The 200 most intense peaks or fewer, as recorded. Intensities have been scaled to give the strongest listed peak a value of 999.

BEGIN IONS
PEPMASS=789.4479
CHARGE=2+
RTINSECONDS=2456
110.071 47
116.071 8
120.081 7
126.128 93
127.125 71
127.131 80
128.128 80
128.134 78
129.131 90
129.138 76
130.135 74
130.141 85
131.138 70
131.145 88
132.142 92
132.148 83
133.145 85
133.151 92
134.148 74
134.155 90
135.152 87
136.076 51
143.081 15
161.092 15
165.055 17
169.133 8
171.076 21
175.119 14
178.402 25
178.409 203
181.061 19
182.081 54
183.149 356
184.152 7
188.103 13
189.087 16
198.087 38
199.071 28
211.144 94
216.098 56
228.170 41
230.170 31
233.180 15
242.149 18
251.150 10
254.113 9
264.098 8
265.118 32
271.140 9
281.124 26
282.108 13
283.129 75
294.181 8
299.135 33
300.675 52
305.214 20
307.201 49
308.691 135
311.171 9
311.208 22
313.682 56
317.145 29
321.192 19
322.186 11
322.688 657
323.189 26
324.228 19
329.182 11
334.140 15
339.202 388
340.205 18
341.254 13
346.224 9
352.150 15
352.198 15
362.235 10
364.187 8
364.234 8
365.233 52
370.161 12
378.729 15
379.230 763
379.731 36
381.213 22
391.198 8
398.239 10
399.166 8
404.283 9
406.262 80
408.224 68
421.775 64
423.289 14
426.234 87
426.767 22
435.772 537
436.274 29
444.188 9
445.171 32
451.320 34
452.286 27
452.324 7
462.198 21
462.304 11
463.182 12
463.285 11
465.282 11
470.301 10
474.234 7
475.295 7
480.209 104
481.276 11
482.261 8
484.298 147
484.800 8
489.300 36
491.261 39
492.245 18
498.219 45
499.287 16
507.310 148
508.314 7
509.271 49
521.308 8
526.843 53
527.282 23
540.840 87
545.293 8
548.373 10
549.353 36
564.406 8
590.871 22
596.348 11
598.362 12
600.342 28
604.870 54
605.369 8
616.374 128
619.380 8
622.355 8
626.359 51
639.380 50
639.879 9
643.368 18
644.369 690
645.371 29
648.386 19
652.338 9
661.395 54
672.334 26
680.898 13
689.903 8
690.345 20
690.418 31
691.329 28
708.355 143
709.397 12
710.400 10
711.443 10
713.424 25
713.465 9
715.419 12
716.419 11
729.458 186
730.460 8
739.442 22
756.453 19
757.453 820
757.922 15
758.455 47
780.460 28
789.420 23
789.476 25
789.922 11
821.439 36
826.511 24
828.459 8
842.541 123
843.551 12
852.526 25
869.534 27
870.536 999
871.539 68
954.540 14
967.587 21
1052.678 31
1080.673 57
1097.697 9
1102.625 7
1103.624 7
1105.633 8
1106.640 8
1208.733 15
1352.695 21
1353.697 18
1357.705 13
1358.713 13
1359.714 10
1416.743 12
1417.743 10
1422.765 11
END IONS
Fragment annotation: imm(H) (110.071), reporter (126.128), reporter (127.125), reporter (127.131), reporter (128.128), reporter (128.134), reporter (129.131), reporter (129.138), reporter (130.135), reporter (130.141), reporter (131.138), reporter (131.145), reporter (132.142), reporter (132.148), reporter (133.145), reporter (133.151), reporter (134.148), reporter (134.155), reporter (135.152), imm(Y) (136.076), internal ST-CO (161.092), internal ST-H2O (171.076), y1+ (182.081), internal LP-CO (183.149), internal LP-CO isotope (184.152), internal QS-CO (188.103), internal ST (189.087), internal QS-H2O (198.087), internal LP (211.144), internal QS (216.098), internal IQ (242.149), internal HL (251.150), y2-H2O+ (265.118), y2+ (283.129), internal QST-H2O (299.135), cleaved tag (305.214), internal IQS-H2O (311.171), internal QST (317.145), internal LLP (324.228), internal IQS (329.182), internal PIQ (339.202), internal PIQ isotope (340.205), y3-H2O+ (352.150), internal THL (352.198), internal HLL (364.234), y3+ (370.161), b1+ (406.262), internal PIQS (426.234), b5-H2O++ (426.767), b5++ (435.772), b5++ isotope (436.274), internal LPIQ (452.286), internal THLL (465.282), b6-H2O++ (475.295), y4-H2O+ (480.209), b6++ (484.298), b6++ isotope (484.800), b2-H2O+ (489.300), y4+ (498.219), b2+ (507.310), b2+ isotope (508.314), internal PIQST (527.282), b7++ (540.840), b8++ (604.870), b8++ isotope (605.369), a3+ (616.374), b3-H2O+ (626.359), b9-H2O++ (639.380), b9-H2O++ isotope (639.879), b3+ (644.369), b3+ isotope (645.371), b9++ (648.386), b10-H2O++ (689.903), y6-H2O+ (690.345), y6-NH3+ (691.329), y6+ (708.355), a4+ (729.458), a4+ isotope (730.460), b4-H2O+ (739.442), b4+ (757.453), b4+ isotope (758.455), y7+ (821.439), a5+ (842.541), a5+ isotope (843.551), b5-H2O+ (852.526), b5+ (870.536), b5+ isotope (871.539), b6+ (967.587), a7+ (1052.678), b7+ (1080.673), b8+ (1208.733)
Ranked matches:
1. [+304.2071]-TTHLLPIQSTY [0.99]
PTMs: a TMTpro tag on the N-terminus
Elemental formula: C66[13C]7H117N15[15N]2O21
Calculated monoisotopic mass: 1576.8785 Da
Precursor mass error: +1.7 ppm
Explained intensity: 68%
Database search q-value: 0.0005
Protein match: NK-tumor recognition protein (NKTR, P30414)
Observed mass: 1576.881 Da
Cleavage: one end was not made by the enzyme
Residues the ladder does not order: none

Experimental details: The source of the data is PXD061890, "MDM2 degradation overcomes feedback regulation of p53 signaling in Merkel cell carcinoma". Species of origin: Homo sapiens. The peptides result from digestion with trypsin. The measurements used Orbitrap Fusion Lumos as the mass spectrometer and HCD for fragmentation.